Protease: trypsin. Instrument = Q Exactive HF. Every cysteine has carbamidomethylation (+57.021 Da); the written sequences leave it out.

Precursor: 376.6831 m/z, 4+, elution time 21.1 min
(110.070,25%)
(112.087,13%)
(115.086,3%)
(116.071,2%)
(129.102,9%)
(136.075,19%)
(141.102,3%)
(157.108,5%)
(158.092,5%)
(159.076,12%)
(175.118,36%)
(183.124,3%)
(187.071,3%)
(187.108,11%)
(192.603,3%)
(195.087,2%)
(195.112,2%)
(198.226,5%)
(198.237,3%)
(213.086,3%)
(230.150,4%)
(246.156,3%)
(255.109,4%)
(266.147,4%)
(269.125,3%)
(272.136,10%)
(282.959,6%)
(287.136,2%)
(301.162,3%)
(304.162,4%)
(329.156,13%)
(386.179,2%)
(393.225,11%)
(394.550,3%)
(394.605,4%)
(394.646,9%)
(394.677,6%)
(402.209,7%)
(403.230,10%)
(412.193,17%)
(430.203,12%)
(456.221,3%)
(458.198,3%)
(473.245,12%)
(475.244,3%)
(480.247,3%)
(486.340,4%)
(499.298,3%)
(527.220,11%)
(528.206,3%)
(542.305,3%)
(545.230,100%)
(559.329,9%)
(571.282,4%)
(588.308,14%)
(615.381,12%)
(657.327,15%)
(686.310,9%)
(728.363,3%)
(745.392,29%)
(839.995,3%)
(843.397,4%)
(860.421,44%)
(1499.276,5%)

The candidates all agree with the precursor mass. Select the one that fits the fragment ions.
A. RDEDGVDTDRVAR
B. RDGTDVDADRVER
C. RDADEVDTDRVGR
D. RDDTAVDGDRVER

B - RDGTDVDADRVER. How many b and y ions match? 3 for A, 11 for B, 4 for C and 6 for D.

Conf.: almost certain, 99%
Matched peaks: 112.087 is immonium R-NH3 | 157.108 is y1-H2O | 158.092 is y1-NH3 | 159.076 is internal GT | 175.118 is y1 | 187.071 is internal DA | 255.109 is b2-NH3 | 272.136 is b2 | 287.136 is y2-NH3 | 301.162 is a3 | 304.162 is y2 | 329.156 is b3 | 402.209 is a4 | 403.230 is y3 | 412.193 is b4-H2O | 430.203 is b4 | 458.198 is internal DADR | 480.247 is y8^2+ | 527.220 is b5-H2O | 528.206 is b5-NH3 | 542.305 is y4-NH3 | 545.230 is b5 | 559.329 is y4 | 657.327 is y5-NH3 | 728.363 is y6-NH3 | 745.392 is y6 | 843.397 is y7-NH3 | 860.421 is y7